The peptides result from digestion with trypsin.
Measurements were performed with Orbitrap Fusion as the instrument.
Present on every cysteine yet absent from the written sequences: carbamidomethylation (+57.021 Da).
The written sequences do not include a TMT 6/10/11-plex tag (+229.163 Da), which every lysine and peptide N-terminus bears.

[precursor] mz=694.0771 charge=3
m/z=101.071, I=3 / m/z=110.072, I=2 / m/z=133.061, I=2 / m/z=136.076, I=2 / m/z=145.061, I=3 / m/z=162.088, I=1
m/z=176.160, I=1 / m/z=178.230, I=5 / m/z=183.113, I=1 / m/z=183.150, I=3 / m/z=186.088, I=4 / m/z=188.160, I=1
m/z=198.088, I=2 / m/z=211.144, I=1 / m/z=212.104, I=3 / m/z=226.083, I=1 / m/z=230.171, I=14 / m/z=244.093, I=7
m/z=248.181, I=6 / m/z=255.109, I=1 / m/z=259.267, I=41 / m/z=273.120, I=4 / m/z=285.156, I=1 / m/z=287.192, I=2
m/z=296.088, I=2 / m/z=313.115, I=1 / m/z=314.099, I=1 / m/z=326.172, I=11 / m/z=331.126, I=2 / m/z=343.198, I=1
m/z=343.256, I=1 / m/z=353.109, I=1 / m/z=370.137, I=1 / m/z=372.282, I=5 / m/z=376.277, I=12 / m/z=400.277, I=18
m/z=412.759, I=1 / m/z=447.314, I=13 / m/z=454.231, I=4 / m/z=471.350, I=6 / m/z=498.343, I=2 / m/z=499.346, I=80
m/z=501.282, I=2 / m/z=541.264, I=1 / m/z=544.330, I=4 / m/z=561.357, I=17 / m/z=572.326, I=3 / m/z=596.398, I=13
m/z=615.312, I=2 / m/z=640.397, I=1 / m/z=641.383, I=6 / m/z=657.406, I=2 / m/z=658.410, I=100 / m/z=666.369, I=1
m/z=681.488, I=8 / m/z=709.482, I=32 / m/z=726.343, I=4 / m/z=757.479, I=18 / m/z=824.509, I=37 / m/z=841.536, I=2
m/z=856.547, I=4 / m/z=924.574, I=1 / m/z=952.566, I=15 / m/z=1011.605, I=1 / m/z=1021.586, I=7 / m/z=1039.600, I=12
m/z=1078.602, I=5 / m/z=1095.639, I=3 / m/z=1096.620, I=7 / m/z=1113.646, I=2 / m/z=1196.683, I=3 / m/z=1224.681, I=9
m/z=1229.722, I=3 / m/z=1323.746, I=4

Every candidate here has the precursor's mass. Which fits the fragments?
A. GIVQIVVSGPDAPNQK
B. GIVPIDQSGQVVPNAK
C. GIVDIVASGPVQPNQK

GIVPIDQSGQVVPNAK, labeled B. Count of matched b and y ions: 4 for A, 17 for B and 6 for C.

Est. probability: 0.99
Fragment ions: y(4) = 658.410, b(3) = 499.346, b(6) = 824.509, b(5) = 709.482, b(2) = 400.277, y(5) = 757.479, y(3) = 561.357, b(7) = 952.566, whole tag = 230.171, b(4) = 596.398, y(2) = 447.314, y(1) = 376.277, b(8) = 1039.600, int(PID) = 326.172, b(10) = 1224.681, a(5) = 681.488, b(9) = 1096.620, int(DQ) = 244.093, b(8)-H2O = 1021.586, y(4)-NH3 = 641.383, a(3) = 471.350, b(9)-H2O = 1078.602, a(2) = 372.282, int(PIDQ) = 454.231, y(6) = 856.547, b(11) = 1323.746, y(3)-NH3 = 544.330, int(QSG) = 273.120, int(GQ) = 186.088, Imm-Q = 101.071, int(PN) = 212.104, int(SG) = 145.061, int(PI-CO) = 183.150, a(10) = 1196.683, b(1) = 287.192, int(DQS) = 331.126, int(PI) = 211.144, int(GQV) = 285.156, int(PIDQS) = 541.264, int(DQS-H2O) = 313.115, a(7) = 924.574, int(QSG-H2O) = 255.109, y(4)-H2O = 640.397, a(8) = 1011.605